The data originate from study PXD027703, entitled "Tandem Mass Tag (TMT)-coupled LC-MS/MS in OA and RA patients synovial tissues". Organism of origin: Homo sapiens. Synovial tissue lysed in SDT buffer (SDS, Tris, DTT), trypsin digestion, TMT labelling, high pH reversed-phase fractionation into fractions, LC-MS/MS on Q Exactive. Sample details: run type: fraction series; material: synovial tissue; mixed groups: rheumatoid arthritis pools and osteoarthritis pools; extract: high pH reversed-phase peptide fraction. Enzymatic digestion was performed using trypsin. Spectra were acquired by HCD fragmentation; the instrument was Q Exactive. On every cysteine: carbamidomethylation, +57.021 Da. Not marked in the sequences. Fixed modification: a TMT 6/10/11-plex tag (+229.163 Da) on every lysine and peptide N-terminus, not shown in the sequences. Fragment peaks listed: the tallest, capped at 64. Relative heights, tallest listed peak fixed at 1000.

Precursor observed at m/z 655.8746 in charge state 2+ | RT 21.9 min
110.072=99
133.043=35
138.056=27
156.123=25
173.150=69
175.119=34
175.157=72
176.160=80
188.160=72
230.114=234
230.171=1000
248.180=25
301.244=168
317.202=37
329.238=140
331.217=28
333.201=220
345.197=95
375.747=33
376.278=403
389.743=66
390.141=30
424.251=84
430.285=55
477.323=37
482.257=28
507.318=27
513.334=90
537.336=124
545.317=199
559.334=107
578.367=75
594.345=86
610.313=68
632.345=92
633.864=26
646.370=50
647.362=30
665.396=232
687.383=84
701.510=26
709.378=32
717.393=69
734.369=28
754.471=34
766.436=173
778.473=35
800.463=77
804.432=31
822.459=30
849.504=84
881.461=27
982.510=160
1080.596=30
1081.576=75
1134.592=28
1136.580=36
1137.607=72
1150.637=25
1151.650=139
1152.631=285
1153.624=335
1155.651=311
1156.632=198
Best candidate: VTDTASMK [almost certain]
Mods: only the fixed ones
Molecular formula: C50[13C]8H101N11[15N]2O18S
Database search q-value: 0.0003
Protein's organism: Homo sapiens
Interpreted peaks:
376.278 → y1 +K
507.318 → y2 +M
594.345 → y3 +S
665.396 → y4 +A
333.201 → y4 2+
766.436 → y5 +T
881.461 → y6 +D
982.510 → y7 +T
329.238 → b1 +V
430.285 → b2 +T
545.317 → b3 +D
646.370 → b4 +T
717.393 → b5 +A
804.432 → b6 +S
301.244 → a1
647.362 → precursor-NH3 2+
230.171 → tag ion